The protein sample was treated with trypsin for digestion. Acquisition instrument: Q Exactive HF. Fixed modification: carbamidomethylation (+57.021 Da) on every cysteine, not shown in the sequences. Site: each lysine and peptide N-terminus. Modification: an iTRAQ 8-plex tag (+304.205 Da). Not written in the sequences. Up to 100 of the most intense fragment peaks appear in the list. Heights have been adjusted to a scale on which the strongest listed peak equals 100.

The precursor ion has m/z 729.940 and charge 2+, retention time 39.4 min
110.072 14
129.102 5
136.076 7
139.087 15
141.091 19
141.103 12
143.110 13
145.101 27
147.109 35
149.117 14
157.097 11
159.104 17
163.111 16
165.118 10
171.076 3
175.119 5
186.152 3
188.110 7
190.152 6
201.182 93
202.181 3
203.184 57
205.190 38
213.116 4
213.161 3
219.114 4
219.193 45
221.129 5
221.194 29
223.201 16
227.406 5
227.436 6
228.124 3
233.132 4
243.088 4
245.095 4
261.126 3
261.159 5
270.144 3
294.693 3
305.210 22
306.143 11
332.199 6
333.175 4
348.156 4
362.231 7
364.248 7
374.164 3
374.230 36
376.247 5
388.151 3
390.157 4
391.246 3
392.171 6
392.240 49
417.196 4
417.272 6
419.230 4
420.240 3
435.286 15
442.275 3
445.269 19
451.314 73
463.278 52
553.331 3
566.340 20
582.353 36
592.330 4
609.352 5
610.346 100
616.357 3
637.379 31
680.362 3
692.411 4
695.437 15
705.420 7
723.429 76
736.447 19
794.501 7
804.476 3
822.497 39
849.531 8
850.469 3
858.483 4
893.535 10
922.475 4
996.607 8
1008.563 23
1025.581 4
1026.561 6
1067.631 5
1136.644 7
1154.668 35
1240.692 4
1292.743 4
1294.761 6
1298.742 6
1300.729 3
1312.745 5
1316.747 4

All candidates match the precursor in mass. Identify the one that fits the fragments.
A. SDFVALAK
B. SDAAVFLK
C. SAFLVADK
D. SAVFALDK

C fits best.

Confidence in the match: 0.99
Ion assignments: b(3) = 610.346, b(4) = 723.429, y(1) = 451.314, b(2) = 463.278, b(1) = 392.240, b(5) = 822.497, a(3) = 582.353, y(3) = 637.379, b(7) = 1008.563, tag ion = 305.210, y(2) = 566.340, b(2)-H2O = 445.269, y(4) = 736.447, a(4) = 695.437, a(2) = 435.286, b(6) = 893.535, y(5) = 849.531, y(6) = 996.607, b(4)-H2O = 705.420, a(5) = 794.501, a(1) = 364.248, int(FL) = 261.159, y(7) = 1067.631, b(3)-H2O = 592.330, b(5)-H2O = 804.476